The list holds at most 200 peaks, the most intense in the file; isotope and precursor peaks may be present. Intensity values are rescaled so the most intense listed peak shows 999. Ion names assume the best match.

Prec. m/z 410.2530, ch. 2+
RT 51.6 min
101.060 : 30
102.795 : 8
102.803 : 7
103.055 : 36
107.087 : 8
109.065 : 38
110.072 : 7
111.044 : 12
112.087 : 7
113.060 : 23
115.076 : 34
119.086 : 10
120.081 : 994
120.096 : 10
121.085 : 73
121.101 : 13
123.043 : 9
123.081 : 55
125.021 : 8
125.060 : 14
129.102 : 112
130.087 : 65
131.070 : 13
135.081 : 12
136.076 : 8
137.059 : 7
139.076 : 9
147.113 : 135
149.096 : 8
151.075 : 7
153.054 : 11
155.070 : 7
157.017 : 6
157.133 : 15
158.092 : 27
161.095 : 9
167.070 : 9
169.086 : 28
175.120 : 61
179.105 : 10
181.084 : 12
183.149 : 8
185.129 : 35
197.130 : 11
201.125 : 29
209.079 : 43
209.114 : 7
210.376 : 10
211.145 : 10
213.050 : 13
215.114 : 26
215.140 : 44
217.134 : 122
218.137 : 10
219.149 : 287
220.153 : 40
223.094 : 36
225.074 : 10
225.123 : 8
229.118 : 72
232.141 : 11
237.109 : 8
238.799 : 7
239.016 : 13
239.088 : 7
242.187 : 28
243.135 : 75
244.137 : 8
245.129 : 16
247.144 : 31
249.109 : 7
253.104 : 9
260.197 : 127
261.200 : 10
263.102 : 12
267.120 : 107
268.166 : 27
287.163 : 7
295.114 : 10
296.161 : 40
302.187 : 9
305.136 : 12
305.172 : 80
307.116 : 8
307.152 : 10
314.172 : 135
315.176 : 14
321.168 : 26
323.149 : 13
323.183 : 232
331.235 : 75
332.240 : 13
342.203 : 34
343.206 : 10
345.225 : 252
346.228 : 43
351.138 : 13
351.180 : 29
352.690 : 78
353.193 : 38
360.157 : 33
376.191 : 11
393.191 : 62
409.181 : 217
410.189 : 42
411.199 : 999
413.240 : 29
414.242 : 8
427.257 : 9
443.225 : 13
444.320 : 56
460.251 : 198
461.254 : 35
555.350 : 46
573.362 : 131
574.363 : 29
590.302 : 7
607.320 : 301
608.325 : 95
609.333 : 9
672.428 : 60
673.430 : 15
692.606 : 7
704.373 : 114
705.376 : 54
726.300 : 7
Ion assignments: Imm-F (120.081); Imm-F isotope (121.085); y1-H2O+ (129.102); y1-NH3+ (130.087); y1+ (147.113); int(LA-CO) (157.133); int(LA) (185.129); int(VE-CO) (201.125); int(EL-CO) (215.140); a2+ (219.149); a2+ isotope (220.153); int(EL-H2O) (225.123); int(VE) (229.118); y2-H2O+ (242.187); int(EL) (243.135); int(EL) isotope (244.137); b2+ (247.144); y2+ (260.197); y2+ isotope (261.200); int(ELA-H2O) (296.161); int(ELA) (314.172); int(ELA) isotope (315.176); y3+ (331.235); y3+ isotope (332.240); int(VEL) (342.203); int(VEL) isotope (343.206); b3+ (376.191); int(VELA) (413.240); int(VELA) isotope (414.242); int(ELAL) (427.257); y4+ (444.320); y5-H2O+ (555.350); y5+ (573.362); y5+ isotope (574.363); y6+ (672.428); y6+ isotope (673.430)
ID: FVELALK
Est. probability: 99%
Alternative assignments: none
Molecular formula: C40H66N8O10
Precursor mass error: +1.5 ppm
Explained intensity: 41%
Bond coverage: 6 of 6
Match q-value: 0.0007
From protein: Aspartate aminotransferase (PTTT1_LOCUS37466, A0A8J9X9Q8)
Order taken from the database: none

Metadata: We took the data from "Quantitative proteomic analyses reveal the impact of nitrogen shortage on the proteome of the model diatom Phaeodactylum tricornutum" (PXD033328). Sample: Phaeodactylum tricornutum. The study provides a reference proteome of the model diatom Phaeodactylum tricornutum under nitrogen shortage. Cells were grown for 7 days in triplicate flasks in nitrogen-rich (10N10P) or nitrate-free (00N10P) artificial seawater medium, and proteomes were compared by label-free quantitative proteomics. Recorded for this sample: strain: Pt1 CCMP2561; material: cells; time: 7 days. Digestion was done with trypsin. Acquisition details: instrument Q Exactive HF, fragmentation HCD.